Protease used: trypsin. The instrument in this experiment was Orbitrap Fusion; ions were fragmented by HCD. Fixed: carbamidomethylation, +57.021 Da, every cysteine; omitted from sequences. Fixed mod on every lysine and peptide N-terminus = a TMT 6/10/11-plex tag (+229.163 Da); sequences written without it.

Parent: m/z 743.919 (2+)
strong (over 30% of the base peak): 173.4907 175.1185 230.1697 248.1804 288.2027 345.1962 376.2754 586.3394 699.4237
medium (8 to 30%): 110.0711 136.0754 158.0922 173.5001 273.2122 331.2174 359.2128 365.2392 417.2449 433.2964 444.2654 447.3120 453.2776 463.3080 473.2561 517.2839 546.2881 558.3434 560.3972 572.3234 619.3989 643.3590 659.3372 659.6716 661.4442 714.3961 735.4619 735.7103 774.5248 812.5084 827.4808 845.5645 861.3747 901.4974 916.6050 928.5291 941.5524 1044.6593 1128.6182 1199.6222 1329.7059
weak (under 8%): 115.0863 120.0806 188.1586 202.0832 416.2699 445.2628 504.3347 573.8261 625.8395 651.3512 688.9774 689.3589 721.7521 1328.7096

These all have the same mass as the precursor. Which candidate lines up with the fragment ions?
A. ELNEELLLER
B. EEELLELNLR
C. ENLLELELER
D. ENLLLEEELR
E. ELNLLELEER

Best fit: D
How many b and y ions match? 6 for A, 5 for B, 10 for C, 12 for D and 9 for E.

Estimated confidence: 0.99
Fragment annotation:
175.12	y1 +R
288.20	y2 +L
417.24	y3 +E
546.29	y4 +E
901.50	y7 +LLE
1128.62	y9 +NL
359.21	b1 +E
473.26	b2 +N
586.34	b3 +L
699.42	b4 +L
812.51	b5 +L
941.55	b6 +E
158.09	y1-NH3
331.22	a1
445.26	a2
558.34	a3
230.17	intact tag
Probably co-isolated: DVQAALTLAK, charge 2, m/z 744.46; its peaks: y1 376.28, b2 444.27, y2 447.31, y3 560.40, b3 572.32, b4 643.36, y4 661.44, b5 714.40, y5 774.52, b6 827.48, y6 845.56, y7 916.61, b7 928.53, y8 1044.66